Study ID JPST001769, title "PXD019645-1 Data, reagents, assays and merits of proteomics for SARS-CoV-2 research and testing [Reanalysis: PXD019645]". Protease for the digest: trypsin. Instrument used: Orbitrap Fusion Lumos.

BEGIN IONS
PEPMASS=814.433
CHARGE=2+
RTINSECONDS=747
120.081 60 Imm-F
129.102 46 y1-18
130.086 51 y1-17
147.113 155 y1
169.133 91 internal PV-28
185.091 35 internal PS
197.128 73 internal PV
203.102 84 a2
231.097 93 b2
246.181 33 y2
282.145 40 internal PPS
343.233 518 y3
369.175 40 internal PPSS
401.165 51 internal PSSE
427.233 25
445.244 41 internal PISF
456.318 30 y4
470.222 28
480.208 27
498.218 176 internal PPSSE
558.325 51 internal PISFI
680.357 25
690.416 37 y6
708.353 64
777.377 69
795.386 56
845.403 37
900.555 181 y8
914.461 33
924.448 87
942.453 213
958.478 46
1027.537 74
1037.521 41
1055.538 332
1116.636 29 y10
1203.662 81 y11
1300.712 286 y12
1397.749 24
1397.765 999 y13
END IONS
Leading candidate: TEPPSSEPISFIPVK
Confidence: 0.99
PTMs: none
Bond coverage: 10 of 14
Precursor neutral mass: 1626.851 Da